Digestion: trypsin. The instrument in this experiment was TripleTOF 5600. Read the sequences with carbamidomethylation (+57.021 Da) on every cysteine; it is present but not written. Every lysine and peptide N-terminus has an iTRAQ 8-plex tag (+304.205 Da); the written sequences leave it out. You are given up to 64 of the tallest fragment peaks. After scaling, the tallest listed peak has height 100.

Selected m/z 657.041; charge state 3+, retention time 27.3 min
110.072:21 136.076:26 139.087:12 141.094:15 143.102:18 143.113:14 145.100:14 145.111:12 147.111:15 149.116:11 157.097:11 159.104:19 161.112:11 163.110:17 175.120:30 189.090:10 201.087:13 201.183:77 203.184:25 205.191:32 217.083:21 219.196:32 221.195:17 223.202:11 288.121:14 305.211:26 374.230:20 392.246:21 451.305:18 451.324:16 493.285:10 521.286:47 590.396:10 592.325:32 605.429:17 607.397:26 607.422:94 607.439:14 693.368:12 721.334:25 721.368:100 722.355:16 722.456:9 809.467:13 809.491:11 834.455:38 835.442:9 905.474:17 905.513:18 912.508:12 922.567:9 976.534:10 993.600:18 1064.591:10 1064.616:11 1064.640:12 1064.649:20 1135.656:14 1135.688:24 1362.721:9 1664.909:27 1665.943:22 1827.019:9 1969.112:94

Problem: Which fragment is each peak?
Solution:
m/z 175.120: y_1 +R
m/z 607.422: y_2 +K
m/z 722.456: y_3 +D
m/z 809.467: y_4 +S
m/z 922.567: y_5 +L
m/z 993.600: y_6 +A
m/z 1064.640: y_7 +A
m/z 1135.688: y_8 +A
m/z 392.246: b_1 +S
m/z 521.286: b_2 +E
m/z 592.325: b_3 +A
m/z 721.368: b_4 +E
m/z 834.455: b_5 +L
m/z 905.474: b_6 +A
m/z 976.534: b_7 +A
m/z 1362.721: b_11
m/z 590.396: y_2-NH3
m/z 493.285: a_2
m/z 305.211: tag ion

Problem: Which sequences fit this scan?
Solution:
1) SEAELAAALSDKR [confident, 99%]

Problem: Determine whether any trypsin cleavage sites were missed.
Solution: Missed cleavage count: 1; located after K12.